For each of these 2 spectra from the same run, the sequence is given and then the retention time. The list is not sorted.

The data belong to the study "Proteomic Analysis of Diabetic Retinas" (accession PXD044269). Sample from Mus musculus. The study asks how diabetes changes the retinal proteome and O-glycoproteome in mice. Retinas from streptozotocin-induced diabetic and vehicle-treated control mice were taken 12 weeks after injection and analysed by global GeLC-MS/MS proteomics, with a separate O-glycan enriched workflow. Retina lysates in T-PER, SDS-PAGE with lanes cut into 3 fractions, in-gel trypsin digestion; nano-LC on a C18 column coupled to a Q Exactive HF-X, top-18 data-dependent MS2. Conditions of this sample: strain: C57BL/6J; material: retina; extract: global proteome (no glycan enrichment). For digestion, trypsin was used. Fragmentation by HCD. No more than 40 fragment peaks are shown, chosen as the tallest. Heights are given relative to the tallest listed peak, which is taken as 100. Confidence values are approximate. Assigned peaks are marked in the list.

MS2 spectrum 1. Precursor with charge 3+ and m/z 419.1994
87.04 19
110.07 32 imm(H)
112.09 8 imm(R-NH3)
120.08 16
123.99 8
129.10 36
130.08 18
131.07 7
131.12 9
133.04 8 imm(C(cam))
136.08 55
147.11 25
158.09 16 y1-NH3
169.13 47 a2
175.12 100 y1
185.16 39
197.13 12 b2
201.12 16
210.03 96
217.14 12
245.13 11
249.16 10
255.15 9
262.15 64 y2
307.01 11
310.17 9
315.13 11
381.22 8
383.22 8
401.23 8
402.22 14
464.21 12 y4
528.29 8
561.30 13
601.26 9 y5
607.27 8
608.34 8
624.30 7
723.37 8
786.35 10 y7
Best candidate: PVLC(cam)ANHSDSR
Certainty: almost certain, 99%
Recorded at 12.4 min

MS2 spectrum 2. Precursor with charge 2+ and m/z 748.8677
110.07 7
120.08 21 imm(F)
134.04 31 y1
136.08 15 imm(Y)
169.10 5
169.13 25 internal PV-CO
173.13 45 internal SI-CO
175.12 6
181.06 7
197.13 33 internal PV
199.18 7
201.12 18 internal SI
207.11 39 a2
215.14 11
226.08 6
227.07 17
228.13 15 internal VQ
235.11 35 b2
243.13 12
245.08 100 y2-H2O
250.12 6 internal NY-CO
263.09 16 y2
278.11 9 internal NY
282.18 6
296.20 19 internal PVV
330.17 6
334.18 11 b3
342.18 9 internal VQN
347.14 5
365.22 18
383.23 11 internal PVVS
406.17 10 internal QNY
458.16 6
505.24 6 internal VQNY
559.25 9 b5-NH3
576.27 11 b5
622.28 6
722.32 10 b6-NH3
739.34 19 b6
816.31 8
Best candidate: SFVQNYPVVSIED
Certainty: almost certain, 99%
Recorded at 29.6 min